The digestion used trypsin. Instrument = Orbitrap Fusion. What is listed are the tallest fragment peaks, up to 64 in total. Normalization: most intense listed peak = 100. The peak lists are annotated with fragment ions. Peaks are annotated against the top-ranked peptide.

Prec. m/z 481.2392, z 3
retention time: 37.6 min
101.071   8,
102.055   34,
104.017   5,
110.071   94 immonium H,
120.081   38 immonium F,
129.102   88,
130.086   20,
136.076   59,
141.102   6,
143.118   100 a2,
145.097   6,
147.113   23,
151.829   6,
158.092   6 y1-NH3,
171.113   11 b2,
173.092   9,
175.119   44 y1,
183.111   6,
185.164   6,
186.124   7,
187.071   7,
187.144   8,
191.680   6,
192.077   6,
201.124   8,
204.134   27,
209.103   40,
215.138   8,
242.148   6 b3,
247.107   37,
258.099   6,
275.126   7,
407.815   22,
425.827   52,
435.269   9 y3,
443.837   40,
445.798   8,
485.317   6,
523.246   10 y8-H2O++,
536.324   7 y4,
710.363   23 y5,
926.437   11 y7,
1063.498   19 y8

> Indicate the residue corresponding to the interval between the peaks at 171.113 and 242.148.
gap=71.035; residue=alanine (A); residue mass=71.037

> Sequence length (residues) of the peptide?
It has 12 residues.

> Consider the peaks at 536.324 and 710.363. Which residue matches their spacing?
The residue mass of cysteine (C) with propionamide is 174.046, which matches the gap of 174.039.

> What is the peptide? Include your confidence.
#1 AVAHHTDC[+71.0371]TFIR: high

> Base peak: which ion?
Ion: a2. m/z: 143.118. Corresponds to the first 2 residues (AV), charge 1+, minus CO.

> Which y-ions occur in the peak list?
y1, y3, y4, y5, y7 and y8.